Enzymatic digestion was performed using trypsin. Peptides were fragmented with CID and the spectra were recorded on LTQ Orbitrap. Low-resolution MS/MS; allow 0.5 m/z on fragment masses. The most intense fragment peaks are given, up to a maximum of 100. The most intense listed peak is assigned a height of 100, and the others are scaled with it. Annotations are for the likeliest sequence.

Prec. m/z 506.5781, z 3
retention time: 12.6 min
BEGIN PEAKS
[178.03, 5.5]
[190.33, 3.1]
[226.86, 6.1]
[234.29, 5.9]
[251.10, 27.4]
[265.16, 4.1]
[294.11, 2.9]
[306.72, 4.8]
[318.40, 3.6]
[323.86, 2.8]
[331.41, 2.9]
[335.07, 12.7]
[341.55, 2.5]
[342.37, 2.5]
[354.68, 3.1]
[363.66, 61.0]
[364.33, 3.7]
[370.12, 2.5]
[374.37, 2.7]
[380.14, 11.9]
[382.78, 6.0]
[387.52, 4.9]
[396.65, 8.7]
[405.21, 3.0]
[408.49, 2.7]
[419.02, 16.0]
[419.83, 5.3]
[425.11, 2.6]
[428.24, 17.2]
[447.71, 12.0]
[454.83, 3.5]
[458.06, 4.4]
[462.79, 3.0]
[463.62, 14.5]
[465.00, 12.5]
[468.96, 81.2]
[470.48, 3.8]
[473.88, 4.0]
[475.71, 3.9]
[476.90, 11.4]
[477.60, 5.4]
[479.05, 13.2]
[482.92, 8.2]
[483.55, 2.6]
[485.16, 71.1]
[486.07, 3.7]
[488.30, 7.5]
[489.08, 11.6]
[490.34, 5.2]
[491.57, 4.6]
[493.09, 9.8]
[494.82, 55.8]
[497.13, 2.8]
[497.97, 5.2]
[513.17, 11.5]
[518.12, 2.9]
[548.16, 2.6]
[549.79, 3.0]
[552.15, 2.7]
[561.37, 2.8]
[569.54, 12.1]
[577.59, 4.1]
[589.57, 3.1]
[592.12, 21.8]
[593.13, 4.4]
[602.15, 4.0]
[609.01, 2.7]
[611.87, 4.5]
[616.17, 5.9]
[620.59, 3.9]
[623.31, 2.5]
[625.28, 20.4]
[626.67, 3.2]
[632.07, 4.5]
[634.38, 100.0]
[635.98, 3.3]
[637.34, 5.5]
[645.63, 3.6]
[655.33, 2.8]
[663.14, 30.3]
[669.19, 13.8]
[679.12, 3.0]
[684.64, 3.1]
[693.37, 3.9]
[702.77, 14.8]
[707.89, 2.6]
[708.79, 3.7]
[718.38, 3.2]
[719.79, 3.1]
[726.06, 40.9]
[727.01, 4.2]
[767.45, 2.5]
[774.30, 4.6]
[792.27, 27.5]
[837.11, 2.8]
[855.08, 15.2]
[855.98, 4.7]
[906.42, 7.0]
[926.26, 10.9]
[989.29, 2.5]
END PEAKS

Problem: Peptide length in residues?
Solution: 14 residues in total.

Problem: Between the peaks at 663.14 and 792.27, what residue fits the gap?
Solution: It works out to 129.13, which fits glutamate (E) (residue mass 129.04).

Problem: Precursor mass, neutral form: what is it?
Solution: 1516.712 Da; that is (m/z − 1.00728) times 3.

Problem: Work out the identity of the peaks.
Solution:
226.86  y2 +HA
465.00  y4 +TH
669.19  y6 +GM[+15.9949]
335.07  y6++
726.06  y7 +G
363.66  y7++
855.08  y8 +E
428.24  y8++
926.26  y9 +A
463.62  y9++
513.17  y10++ +V
569.54  y11++ +I
634.38  y12++ +E
702.77  y13++ +H
468.96  y13+++
493.09  b4
592.12  b5 +V
663.14  b6 +A
792.27  b7 +E
396.65  b7++
577.59  b11++
476.90  b13+++ +HH
419.02  y8-H2O++
625.28  y12-H2O++
380.14  b3 or y11+++
593.13  b5 isotope
727.01  y7 isotope
855.98  y8 isotope

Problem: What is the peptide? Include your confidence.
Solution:
* LHEIVAEGGM[+15.9949]THHA (high)

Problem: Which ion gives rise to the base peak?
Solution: m/z 634.38 is due to y12++, that is, the last 12 residues (EIVAEGGMTHHA), charge 2+.

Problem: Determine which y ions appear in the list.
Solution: y2, y4, y6, y7, y8, y9, y10, y11, y12 and y13.

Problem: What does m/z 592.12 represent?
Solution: m/z 592.12: b5, the first 5 residues (LHEIV), charge 1+.